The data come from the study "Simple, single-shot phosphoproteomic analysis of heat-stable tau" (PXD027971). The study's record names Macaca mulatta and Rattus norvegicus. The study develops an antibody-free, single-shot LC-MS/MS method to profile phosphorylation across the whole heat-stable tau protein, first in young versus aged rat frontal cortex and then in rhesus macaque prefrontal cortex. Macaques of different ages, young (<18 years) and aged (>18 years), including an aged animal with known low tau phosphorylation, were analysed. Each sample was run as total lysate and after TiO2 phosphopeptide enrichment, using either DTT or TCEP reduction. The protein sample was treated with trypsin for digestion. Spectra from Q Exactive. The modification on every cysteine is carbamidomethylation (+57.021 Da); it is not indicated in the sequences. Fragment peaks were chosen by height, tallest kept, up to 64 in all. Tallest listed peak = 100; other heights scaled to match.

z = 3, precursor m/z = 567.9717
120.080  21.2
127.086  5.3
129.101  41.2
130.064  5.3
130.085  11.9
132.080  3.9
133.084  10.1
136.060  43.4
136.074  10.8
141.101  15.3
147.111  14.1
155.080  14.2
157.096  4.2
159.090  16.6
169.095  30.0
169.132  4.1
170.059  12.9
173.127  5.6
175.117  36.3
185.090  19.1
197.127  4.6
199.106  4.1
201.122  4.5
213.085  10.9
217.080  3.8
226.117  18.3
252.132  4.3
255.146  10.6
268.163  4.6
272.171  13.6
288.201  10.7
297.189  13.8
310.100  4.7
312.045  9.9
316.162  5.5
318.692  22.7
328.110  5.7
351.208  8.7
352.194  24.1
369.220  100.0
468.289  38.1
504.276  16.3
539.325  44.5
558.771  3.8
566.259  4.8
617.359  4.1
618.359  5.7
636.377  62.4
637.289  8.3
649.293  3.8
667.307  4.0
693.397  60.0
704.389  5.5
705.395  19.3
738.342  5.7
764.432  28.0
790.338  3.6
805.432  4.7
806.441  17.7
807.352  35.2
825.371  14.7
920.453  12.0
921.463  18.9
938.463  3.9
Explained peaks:
* 175.117 = y1+ +R
* 272.171 = y2+ +P
* 369.220 = y3+ +P
* 468.289 = y4+ +V
* 539.325 = y5+ +A
* 636.377 = y6+ +P
* 318.692 = y6++
* 693.397 = y7+ +G
* 764.432 = y8+ +A
* 199.106 = b2+ +TP
* 667.307 = b6+
* 738.342 = b7+ +A
* 825.371 = b8+ +S
* 938.463 = b9+ +L
* 255.146 = y2-NH3+
* 352.194 = y3-NH3+
* 252.132 = b3-H2O+
* 649.293 = b6-H2O+
* 127.086 = int(GP-CO)
* 141.101 = int(PA-CO)
* 155.080 = int(GP)
* 169.095 = int(PA)
* 169.132 = int(VP-CO)
* 173.127 = int(SL-CO)
* 197.127 = int(VP)
* 201.122 = int(SL)
* 226.117 = int(AGP)
* 268.163 = int(PAV)
* 316.162 = int(PAF)
* 566.259 = int(PAFSY)
* 637.289 = int(PAFSYA)
* 120.080 = imm. F
* 136.074 = imm. Y
Best hit: TPAFSYASLAGPAVPPR
Probability correct: 0.99
PTMs: none | Elemental formula: C79H120N20O22 | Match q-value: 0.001 | Precursor neutral mass: 1700.893 Da | Peptide ends: one end was not made by the enzyme